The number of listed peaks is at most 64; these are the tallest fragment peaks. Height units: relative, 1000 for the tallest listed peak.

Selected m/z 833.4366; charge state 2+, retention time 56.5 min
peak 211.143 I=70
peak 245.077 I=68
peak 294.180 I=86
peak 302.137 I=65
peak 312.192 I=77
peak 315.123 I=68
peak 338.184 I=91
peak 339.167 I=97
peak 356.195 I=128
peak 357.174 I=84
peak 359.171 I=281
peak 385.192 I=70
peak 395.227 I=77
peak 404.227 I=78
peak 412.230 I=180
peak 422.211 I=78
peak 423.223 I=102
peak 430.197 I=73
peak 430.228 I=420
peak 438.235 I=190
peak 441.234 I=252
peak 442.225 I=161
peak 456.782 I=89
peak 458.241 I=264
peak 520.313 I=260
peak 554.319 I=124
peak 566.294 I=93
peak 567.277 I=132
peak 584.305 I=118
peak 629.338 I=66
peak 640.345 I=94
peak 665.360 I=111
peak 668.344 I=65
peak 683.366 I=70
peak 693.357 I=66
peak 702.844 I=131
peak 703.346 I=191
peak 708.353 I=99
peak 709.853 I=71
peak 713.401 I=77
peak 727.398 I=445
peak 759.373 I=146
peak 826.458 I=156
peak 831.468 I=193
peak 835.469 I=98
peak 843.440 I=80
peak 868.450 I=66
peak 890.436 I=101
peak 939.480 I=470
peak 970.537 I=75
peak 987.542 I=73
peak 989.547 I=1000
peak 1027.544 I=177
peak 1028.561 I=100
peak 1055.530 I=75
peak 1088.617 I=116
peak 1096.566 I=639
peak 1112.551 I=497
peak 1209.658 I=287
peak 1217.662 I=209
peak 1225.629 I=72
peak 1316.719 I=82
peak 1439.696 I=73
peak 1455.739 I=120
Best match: [Delta:H(2)C(2)]-LATELGDNVPSLPEGK, probability 85%; or something unlisted, probability 15%
Monoisotopic mass: 1664.8621 Da | Order not shown by the fragments: L1-A2, D7-N8, P10-L12, P13-K16
Annotated peaks: 211.143 b2, 294.180 b3-H2O, 302.137 int ATE, 312.192 b3, 395.227 int PSLP, 423.223 b4-H2O, 430.228 y4, 441.234 b4, 554.319 b5, 708.353 b7-H2O, 727.398 y7, 826.458 y8, 939.480 b9, 1055.530 y10, 1112.551 y11, 1225.629 y12, 1455.739 y14

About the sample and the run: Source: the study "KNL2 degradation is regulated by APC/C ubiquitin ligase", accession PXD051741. Source species: Arabidopsis thaliana. For digestion, trypsin was used. Instrument: maXis.